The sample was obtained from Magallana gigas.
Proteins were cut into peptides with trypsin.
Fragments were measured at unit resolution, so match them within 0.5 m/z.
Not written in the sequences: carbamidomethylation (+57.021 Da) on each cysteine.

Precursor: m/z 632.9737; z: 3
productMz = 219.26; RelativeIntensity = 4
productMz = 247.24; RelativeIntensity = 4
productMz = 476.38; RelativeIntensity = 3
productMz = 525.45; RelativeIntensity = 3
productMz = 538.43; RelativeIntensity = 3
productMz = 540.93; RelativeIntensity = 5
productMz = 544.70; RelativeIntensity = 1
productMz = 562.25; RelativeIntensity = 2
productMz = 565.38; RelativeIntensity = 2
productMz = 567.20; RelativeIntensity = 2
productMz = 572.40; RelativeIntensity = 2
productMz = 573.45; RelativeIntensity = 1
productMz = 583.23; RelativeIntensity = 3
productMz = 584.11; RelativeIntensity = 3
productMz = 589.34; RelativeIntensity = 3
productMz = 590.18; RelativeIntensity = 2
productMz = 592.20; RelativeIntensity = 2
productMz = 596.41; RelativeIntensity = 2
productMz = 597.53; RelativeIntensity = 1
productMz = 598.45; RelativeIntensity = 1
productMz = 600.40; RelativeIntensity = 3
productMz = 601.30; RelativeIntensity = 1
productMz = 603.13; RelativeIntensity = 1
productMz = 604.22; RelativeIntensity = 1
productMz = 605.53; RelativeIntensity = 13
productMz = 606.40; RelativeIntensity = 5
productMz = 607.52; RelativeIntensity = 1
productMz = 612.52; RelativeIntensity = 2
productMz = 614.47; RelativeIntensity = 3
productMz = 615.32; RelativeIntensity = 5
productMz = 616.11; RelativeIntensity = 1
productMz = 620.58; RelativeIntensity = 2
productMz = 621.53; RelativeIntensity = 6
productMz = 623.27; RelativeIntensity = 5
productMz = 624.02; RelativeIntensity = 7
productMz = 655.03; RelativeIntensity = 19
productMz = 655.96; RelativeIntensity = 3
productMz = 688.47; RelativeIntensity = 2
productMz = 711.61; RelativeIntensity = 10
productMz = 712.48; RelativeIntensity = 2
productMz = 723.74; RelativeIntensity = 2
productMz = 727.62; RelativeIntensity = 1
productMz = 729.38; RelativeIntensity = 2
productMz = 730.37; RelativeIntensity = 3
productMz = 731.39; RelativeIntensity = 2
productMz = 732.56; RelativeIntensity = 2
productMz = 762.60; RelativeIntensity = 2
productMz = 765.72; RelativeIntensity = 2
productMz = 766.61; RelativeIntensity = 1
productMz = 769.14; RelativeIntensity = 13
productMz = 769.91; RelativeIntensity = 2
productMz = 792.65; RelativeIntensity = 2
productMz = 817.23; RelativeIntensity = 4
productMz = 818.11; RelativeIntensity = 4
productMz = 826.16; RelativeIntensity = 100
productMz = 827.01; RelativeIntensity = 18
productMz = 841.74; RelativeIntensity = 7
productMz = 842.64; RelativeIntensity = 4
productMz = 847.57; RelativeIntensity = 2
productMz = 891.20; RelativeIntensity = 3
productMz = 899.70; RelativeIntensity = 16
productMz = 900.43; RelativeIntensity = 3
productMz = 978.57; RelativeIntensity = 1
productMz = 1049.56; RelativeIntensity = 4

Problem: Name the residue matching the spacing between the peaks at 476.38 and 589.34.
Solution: That is a gap of 112.96, so it matches leucine or isoleucine (L/I) (residue mass 113.08).

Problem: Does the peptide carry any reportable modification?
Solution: No.

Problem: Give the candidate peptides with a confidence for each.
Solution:
1. VFNDLVEGYQANDEKR (99%)

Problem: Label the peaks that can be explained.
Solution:
- 540.93: y9(2+)
- 605.53: y10(2+)
- 655.03: y11(2+)
- 711.61: y12(2+)
- 769.14: y13(2+)
- 826.16: y14(2+)
- 899.70: y15(2+)
- 247.24: b2
- 476.38: b4
- 589.34: b5
- 572.40: b5-17
- 219.26: a2
- 590.18: b5 M+1

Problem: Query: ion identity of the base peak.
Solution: The signal at m/z 826.16 corresponds to y14(2+), namely the last 14 residues (NDLVEGYQANDEKR), charge 2+.

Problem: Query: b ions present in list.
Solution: b2, b4 and b5.